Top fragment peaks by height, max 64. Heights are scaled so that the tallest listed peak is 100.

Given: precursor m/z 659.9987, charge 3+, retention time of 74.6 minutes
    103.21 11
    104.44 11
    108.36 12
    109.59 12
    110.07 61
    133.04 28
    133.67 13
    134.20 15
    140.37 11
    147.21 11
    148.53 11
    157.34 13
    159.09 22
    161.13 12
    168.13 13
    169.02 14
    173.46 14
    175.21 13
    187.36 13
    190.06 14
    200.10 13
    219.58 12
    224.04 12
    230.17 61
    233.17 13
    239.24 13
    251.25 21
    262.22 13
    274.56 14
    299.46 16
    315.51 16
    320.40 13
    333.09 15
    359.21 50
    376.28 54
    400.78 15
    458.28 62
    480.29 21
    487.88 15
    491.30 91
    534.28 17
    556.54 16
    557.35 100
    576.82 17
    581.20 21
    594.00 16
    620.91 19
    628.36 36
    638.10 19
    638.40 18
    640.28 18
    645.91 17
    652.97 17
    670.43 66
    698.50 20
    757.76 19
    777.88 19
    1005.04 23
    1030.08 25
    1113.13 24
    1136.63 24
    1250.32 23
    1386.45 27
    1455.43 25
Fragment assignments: [(110.07, "Imm-H"), (133.04, "Imm-C(cam)"), (230.17, "whole tag"), (333.09, "internal C[+57.0215]GD"), (359.21, "b1"), (376.28, "y1"), (458.28, "b2"), (491.30, "y2"), (557.35, "b3"), (628.36, "y3"), (670.43, "b4")]
Sequence: [+229.1629]-EVVLC[+57.0215]GDSTC[+57.0215]HDK[+229.1629]
Confidence: near certain, 99%
Mods: a TMT 6/10/11-plex tag on the N-terminus, carbamidomethylation on C5, carbamidomethylation on C10 and a TMT 6/10/11-plex tag on K13; Chemical formula: C76[13C]8H138N20[15N]2O28S2; Error: +2.1 ppm; Matched intensity: 42%; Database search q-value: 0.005; From protein: Nidogen (Entactin) (MGAL_10B075923, A0A8B6DPC7); Protein positions: 17-29; Protein's organism: Mytilus galloprovincialis; Observed mass: 1976.974 Da; Order not fixed by the main ion series: C5-C10

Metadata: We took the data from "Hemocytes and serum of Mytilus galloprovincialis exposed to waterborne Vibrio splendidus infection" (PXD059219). Taxon: Mytilus galloprovincialis. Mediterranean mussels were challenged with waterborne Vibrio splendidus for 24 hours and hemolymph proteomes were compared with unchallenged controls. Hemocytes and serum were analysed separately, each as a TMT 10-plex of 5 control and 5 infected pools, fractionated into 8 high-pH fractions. Proteins were cut into peptides with trypsin. MS/MS acquired on LTQ Orbitrap Elite.